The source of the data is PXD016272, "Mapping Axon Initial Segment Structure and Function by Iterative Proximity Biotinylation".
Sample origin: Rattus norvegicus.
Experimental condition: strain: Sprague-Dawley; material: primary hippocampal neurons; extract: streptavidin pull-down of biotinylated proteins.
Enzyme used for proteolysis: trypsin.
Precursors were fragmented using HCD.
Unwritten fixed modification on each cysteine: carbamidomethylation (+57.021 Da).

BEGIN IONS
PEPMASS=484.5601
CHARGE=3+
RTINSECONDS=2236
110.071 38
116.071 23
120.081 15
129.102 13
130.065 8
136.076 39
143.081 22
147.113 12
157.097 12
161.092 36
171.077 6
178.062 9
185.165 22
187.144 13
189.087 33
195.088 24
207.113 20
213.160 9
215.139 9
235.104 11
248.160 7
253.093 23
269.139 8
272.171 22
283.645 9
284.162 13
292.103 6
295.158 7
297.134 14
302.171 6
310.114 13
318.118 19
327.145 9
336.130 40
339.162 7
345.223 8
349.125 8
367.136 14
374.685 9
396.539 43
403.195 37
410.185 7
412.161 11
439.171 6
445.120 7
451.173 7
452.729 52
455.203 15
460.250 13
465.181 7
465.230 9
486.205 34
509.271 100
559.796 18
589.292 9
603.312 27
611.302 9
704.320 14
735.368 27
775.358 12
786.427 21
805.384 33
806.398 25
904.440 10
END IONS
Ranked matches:
* PHQWQADEDAVR (80%)
Neutral mass: 1450.658 Da
Ion assignments: 110.071 [immonium H], 339.162 [b5²⁺], 345.223 [y3], 460.250 [y4], 589.292 [y5], 704.320 [y6], 775.358 [y7]